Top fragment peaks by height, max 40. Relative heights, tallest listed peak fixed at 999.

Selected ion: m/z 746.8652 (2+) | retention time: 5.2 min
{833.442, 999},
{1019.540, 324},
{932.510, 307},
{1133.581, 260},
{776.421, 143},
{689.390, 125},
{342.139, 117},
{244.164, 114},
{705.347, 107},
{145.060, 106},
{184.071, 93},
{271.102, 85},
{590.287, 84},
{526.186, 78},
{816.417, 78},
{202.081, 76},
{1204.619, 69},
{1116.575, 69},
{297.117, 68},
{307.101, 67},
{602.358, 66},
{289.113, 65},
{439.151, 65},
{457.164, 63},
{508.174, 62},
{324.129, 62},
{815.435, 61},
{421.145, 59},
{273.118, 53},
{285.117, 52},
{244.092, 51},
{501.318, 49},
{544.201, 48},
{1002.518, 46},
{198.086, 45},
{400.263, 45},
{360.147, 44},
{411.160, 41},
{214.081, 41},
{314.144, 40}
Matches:
* GSGSANSVGSSTTRPK (90%)
PTMs: none | Precursor error: -8.0 ppm | Matched intensity: 77% | Bond coverage: 12 of 15 | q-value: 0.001
Annotation: 244.164 y2 +PK, 400.263 y3 +R, 602.358 y5 +TT, 689.390 y6 +S, 776.421 y7 +S, 833.442 y8 +G, 932.510 y9 +V, 1019.540 y10 +S, 1133.581 y11 +N, 1204.619 y12 +A, 145.060 b2 +GS, 202.081 b3 +G, 289.113 b4 +S, 360.147 b5 +A, 815.435 y8-H2O, 816.417 y8-NH3, 1002.518 y10-NH3, 184.071 b3-H2O, 271.102 b4-H2O, 342.139 b5-H2O, 457.164 b6-NH3, 544.201 b7-NH3, 273.118 internal SAN

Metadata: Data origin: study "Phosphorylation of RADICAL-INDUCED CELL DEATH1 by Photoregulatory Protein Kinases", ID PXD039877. Organism of origin: Arabidopsis thaliana. Conditions of this sample: material: recombinant GST-RCD1 protein; treatment: in vitro kinase assay with GST-PPK4; extract: TiO2 phosphopeptide enrichment. The digest was prepared with trypsin. Instrument = Q Exactive HF; fragmentation = HCD.